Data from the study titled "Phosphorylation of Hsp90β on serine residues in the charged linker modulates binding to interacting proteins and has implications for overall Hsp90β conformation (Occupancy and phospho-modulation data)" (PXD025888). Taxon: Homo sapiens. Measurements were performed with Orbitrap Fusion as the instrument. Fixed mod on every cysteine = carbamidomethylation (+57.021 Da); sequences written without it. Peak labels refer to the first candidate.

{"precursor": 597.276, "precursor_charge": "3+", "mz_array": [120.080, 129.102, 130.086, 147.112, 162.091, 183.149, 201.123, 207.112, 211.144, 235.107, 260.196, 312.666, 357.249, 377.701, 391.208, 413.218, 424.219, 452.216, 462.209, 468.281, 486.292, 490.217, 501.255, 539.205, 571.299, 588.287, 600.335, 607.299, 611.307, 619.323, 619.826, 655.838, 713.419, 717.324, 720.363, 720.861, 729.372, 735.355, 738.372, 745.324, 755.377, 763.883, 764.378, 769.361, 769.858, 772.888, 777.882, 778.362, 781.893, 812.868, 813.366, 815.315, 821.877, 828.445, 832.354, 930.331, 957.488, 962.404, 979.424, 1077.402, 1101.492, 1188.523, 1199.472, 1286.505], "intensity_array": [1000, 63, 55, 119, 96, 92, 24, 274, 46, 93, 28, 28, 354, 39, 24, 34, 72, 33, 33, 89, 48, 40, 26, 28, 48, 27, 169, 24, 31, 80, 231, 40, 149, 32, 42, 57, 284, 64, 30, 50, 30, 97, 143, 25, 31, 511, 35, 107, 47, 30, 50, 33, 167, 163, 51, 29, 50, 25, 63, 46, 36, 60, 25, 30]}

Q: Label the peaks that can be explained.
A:
  120.080 F immonium
  129.102 y1-H2O
  130.086 y1-NH3
  147.112 y1
  183.149 internal PI-CO
  207.112 a2
  211.144 internal PI
  235.107 b2
  260.196 y2
  357.249 y3
  391.208 internal SFR
  468.281 y4-H2O
  486.292 y4
  490.217 b8-H3PO4 2+
  539.205 b8 2+
  600.335 y5
  607.299 b5-H3PO4
  655.838 y11-H3PO4 2+
  713.419 y6
  729.372 y12-H3PO4 2+
  735.355 b6-H3PO4
  769.361 y12-H2O 2+
  769.858 y12-H2O 2+ 13C
  772.888 y13-H3PO4 2+
  778.362 y12 2+
  812.868 y13-H2O 2+
  813.366 y13-H2O 2+ 13C
  815.315 b6-H2O
  821.877 y13 2+
  828.445 y7
  957.488 y8
  979.424 b8-H3PO4
  1077.402 b8

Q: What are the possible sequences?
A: FSFRS[+79.9663]QEDLNEPIK
Confidence: 99%